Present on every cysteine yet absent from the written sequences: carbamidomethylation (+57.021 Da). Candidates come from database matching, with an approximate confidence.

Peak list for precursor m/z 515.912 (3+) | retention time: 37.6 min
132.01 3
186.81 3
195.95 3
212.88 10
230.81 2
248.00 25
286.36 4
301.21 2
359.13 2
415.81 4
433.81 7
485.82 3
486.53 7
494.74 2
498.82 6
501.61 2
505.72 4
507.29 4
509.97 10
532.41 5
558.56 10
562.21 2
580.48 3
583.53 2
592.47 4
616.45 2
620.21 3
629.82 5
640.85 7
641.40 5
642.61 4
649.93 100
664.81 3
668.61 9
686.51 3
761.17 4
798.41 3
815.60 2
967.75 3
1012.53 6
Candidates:
1. SCPRDDEQGIVAAK (prob. 99%)
PTMs: only the fixed ones
Theoretical neutral mass: 1544.7253 Da
Share of listed intensity explained: 54%
Bond coverage: 5 of 13
Neutral mass: 1544.714 Da
Stretches of unproven order: S1-C2, P3-D6, G9-A12, A13-K14
Peak annotations:
ion	m/z
y12^2	649.93
b2	248.00
parent-H2O^3	509.97
y6	558.56
b12^2	664.81
y7	686.51
b8^2	494.74
y8	815.60

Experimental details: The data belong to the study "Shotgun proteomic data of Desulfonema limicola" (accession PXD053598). Biological source: Desulfonema limicola str. Jadebusen. Cell pellets lysed in urea/thiourea buffer, reduced, alkylated, trypsin in-solution digest; 1 µg peptides on nanoRSLC trap plus 25 cm C18 column, 240-min gradient, captive spray ESI positive, amaZon speed ETD ion trap, top-20 MS/MS. Sample conditions: strain: Jadebusen; material: cells; extract: whole-cell urea/thiourea lysate, tryptic in-solution digest (shotgun). Digestion was done with trypsin. Instrument of acquisition: Bruker Daltonics amaZon series. The fragment scans are low resolution (about ±0.5 m/z).